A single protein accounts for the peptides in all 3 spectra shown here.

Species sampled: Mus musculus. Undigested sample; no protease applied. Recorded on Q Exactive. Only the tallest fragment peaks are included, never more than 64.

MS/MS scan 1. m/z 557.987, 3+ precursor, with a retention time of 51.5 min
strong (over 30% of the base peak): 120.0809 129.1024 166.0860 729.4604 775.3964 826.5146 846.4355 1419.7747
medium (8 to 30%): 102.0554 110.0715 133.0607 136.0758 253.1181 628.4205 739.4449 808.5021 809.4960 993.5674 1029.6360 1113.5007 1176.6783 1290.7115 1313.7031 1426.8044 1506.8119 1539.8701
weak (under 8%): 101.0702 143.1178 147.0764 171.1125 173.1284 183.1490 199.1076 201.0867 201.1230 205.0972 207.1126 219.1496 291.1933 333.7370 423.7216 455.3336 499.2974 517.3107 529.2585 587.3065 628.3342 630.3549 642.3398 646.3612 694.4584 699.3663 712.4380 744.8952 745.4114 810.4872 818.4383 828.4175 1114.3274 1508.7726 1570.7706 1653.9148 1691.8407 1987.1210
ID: FGLKAEEAPTLRLIN [0.99]
Ions assigned: 102.0554 = Imm-E, 120.0809 = Imm-F, 133.0607 = y1, 143.1178 = internal GL-CO, 171.1125 = internal GL, 199.1076 = internal PT, 201.0867 = internal AE, 205.0972 = b2, 423.7216 = b8 2+, 499.2974 = b5-H2O, 517.3107 = b5, 646.3612 = b6, 694.4584 = internal PTLRLI, 712.4380 = y6-NH3, 729.4604 = y6, 775.3964 = b7, 808.5021 = y7-H2O, 818.4383 = a8, 826.5146 = y7, 828.4175 = b8-H2O, 846.4355 = b8, 1426.8044 = b13

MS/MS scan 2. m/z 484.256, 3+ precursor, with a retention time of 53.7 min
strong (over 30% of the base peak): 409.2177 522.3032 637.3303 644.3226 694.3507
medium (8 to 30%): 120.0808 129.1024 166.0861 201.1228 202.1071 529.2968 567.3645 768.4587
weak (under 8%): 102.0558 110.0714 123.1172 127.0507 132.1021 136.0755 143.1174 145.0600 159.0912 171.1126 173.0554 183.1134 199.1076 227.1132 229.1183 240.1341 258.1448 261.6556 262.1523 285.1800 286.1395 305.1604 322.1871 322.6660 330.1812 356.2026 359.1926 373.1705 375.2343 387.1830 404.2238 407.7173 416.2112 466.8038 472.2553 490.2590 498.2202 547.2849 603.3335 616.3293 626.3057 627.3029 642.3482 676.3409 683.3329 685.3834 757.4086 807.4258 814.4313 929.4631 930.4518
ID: KETGLDLGDLSRF [0.99]
Ions assigned: 102.0558 = Imm-E, 120.0808 = Imm-F, 143.1174 = internal GL-CO, 145.0600 = internal GD-CO, 166.0861 = y1, 171.1126 = internal GL, 173.0554 = internal GD, 183.1134 = internal LS-H2O, 201.1228 = internal LS, 229.1183 = internal LD, 240.1341 = b2-H2O, 258.1448 = b2, 261.6556 = y4 2+, 286.1395 = internal GLD, 305.1604 = y2-NH3, 322.1871 = y2, 322.6660 = b6 2+, 359.1926 = b3, 373.1705 = internal GDLS, 404.2238 = y7 2+, 407.7173 = b8 2+, 409.2177 = y3, 416.2112 = b4, 522.3032 = y4, 529.2968 = b5, 616.3293 = a6, 627.3029 = b6-NH3, 637.3303 = y5, 644.3226 = b6, 676.3409 = y6-H2O, 694.3507 = y6, 757.4086 = b7, 814.4313 = b8, 929.4631 = b9

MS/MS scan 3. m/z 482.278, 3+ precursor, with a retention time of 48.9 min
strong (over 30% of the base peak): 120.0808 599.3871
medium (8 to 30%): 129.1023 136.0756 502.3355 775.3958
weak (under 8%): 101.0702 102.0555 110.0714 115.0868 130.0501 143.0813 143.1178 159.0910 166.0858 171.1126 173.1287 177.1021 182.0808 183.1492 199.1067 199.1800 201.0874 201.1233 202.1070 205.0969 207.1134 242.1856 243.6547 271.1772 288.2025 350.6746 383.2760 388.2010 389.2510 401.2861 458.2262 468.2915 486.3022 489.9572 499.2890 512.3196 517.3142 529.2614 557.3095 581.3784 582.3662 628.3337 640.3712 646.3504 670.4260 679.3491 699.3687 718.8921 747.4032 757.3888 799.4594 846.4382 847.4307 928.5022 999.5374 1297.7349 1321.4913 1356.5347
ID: FGLKAEEAPTLRL [0.99]
Ions assigned: 102.0555 = Imm-E, 120.0808 = Imm-F, 143.1178 = internal GL-CO, 171.1126 = internal GL, 177.1021 = a2, 199.1067 = internal PT, 201.0874 = internal AE, 205.0969 = b2, 242.1856 = internal LK, 271.1772 = y2-NH3, 288.2025 = y2, 383.2760 = y3-H2O, 388.2010 = b7 2+, 401.2861 = y3, 458.2262 = internal KAEE, 468.2915 = internal PTLR, 502.3355 = y4, 517.3142 = b5, 581.3784 = y5-H2O, 582.3662 = y5-NH3, 599.3871 = y5, 628.3337 = b6-H2O, 640.3712 = y12-H2O 2+, 646.3504 = b6, 670.4260 = y6, 747.4032 = a7, 757.3888 = b7-H2O, 775.3958 = b7, 799.4594 = y7, 846.4382 = b8, 928.5022 = y8, 999.5374 = y9, 1297.7349 = y12

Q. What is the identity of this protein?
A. Protein disulfide-isomerase A2 (Pdia2, D3Z6P0).

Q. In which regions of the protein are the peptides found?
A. KETGLDLGDLSRF (241-253), FGLKAEEAPTLRL (329-341), FGLKAEEAPTLRLIN (329-343).

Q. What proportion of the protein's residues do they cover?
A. 5% of the protein: 28 of 527 residues.